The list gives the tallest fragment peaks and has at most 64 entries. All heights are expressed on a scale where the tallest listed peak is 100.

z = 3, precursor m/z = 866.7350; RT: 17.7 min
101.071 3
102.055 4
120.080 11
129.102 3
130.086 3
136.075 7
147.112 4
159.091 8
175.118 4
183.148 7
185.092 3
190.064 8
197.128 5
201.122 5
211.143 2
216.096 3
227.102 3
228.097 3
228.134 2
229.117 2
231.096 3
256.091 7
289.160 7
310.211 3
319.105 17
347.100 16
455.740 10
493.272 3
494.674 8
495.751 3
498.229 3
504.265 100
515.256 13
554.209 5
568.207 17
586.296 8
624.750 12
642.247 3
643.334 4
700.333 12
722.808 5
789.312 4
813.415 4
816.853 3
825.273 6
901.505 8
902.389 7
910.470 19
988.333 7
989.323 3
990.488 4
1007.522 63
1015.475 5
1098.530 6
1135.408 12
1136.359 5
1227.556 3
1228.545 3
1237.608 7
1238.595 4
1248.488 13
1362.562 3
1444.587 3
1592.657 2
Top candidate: [+57.0215]-C[+57.0215]EPEDHYFLLTEPPLNAPENR (confidence 0.45); C[+57.0215]E[+57.0215]PEDHYFLLTEPPLNAPENR (confidence 0.30); anything else (confidence 0.25)
The fragments leave the site open.
Peak labels (best match): immonium E 102.055, immonium F 120.080, immonium Y 136.075, y1 175.118, int PL-CO 183.148, a1 190.064, int PL 211.143, int EP 227.102, int LN 228.134, int TE 231.096, y2 289.160, a2 319.105, b2 347.100, y8++ 455.740, int PPLNA 493.272, b7++ 494.674, y9-NH3++ 495.751, y4-NH3 498.229, y9++ 504.265, y4 515.256, b8++ 568.207, y5 586.296, b9++ 624.750, int PEDHY 642.247, y6 700.333, b11-H2O++ 722.808, int PEDHYF 789.312, y7 813.415, b6 825.273, y8 910.470, b7 988.333, y9-NH3 990.488, y9 1007.522, b8 1135.408, y11 1237.608, b9 1248.488

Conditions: Species listed for the study: Dictyostelium discoideum and Salmonella enterica subsp. enterica serovar Typhimurium str. 14028S. Vacuole-enriched fractions run on NuPAGE 4-12% gel, each lane cut into 10 slices, reduced, alkylated, in-gel trypsin digestion, C18 desalting; nano-LC (EASY-nLC 1000, 15 cm C18, 30 min gradient) on Q Exactive Plus, DDA top-10 HCD. Recorded for this sample: fraction: gel slice 6. The digesting enzyme was trypsin. Fragmentation was carried out by HCD.